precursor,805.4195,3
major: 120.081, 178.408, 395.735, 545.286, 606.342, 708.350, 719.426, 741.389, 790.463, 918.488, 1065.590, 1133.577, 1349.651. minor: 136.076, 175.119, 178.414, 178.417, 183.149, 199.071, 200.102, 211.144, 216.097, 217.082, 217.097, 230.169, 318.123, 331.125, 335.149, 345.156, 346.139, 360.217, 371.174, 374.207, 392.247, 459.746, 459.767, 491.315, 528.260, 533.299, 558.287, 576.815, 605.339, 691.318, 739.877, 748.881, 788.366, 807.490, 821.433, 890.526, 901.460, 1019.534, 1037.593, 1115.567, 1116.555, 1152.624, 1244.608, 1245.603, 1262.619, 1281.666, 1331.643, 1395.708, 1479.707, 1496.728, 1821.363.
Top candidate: (+304.21)-SVDLAQFSENTPLYPIC(+57.02)R (very high)
Elemental formula: C101[13C]7H169N25[15N]2O33S; Theoretical neutral mass: 2413.2272 Da; Precursor error: +3.9 ppm; Cleavages seen: 15 of 17; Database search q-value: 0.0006; From protein: Protein lin-37 homolog (LIN37, Q96GY3); Location: 103-120; Organism: Homo sapiens; Precursor neutral mass: 2413.237 Da; Order not fixed by the main ion series: Q6-F7, P15-I16
Fragment ions: 175.12: y1 | 335.15: y2 | 545.29: y4 | 708.35: y5 | 821.43: y6 | 918.49: y7 | 459.75: y7^2 | 1019.53: y8 | 1133.58: y9 | 1262.62: y10 | 1349.65: y11 | 392.25: b1 | 491.32: b2 | 606.34: b3 | 719.43: b4 | 790.46: b5 | 1065.59: b7 | 1152.62: b8 | 1281.67: b9 | 1395.71: b10 | 318.12: y2-NH3 | 528.26: y4-NH3 | 691.32: y5-NH3 | 901.46: y7-NH3 | 1115.57: y9-H2O | 1116.56: y9-NH3 | 558.29: y9-H2O^2 | 1244.61: y10-H2O | 1245.60: y10-NH3 | 1331.64: y11-H2O | 1037.59: a7 | 183.15: PL-CO internal | 199.07: SE-H2O internal | 200.10: AQ internal | 211.14: PL internal | 216.10: NT internal | 217.08: SE internal | 331.13: SEN internal | 371.17: PIC(+57.02) internal | 374.21: PLY internal | 120.08: immonium F | 136.08: immonium Y

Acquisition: Taxon: Homo sapiens. Peptides were produced with trypsin as the protease. Instrument: Orbitrap Fusion Lumos; fragmentation: HCD.